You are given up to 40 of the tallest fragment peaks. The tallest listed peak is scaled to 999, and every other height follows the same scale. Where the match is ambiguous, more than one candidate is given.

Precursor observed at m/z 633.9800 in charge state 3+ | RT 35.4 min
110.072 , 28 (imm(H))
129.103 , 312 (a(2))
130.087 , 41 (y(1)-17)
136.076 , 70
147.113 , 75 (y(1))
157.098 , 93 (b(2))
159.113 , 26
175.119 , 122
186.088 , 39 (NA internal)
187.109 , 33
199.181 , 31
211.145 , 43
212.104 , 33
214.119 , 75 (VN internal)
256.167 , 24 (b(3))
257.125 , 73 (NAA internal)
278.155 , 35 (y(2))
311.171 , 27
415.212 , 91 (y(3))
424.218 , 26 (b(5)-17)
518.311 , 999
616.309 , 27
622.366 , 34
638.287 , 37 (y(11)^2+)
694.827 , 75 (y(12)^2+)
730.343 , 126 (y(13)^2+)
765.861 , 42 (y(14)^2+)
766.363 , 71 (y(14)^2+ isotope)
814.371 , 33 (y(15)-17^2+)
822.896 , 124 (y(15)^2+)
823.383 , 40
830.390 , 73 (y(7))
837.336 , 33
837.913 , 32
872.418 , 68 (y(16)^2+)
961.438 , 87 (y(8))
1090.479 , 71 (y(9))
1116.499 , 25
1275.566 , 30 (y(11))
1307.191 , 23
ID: GVVNAALGQEMGSRDHMK
Reliability: high, 99%
Close rivals: nothing close
Theoretical neutral mass: 1898.9091 Da
Share of listed intensity explained: 52%
Bond coverage: 12 of 17
Species: Homo sapiens
Observed mass: 1898.918 Da

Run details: Derived from Homo sapiens. Digestion: trypsin. Fragmentation type: HCD.